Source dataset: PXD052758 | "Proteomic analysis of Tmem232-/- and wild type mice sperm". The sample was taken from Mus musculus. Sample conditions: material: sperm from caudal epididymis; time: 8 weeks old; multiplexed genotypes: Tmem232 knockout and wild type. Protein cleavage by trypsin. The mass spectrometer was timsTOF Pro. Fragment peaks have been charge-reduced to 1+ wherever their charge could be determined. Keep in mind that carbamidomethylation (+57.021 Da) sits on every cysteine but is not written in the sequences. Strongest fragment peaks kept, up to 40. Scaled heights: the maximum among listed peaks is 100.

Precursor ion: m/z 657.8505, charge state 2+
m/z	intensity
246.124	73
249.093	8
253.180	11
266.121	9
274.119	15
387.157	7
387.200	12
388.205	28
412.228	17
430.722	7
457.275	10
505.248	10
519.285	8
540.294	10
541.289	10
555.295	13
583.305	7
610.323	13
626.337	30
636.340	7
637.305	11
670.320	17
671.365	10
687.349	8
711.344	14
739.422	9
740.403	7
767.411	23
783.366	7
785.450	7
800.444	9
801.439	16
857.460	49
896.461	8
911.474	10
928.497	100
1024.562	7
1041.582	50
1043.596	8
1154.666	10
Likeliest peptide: CLLAGLFQHQK 99%
Mods: only the fixed ones
Molecular formula: C59H95N17O15S
Mass error: -3.8 ppm
Intensity explained: 56%
Bonds covered: 8 of 10
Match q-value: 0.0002
Species: Mus musculus
Observed mass: 1313.686 Da
Assignments: 412.228 is y3+ +HQK; 540.294 is y4+ +Q; 687.349 is y5+ +F; 800.444 is y6+ +L; 857.460 is y7+ +G; 928.497 is y8+ +A; 1041.582 is y9+ +L; 1154.666 is y10+ +L; 274.119 is b2+ +CL; 387.200 is b3+ +L; 670.320 is y5-NH3+; 911.474 is y8-NH3+; 1024.562 is y9-NH3+; 246.124 is a2+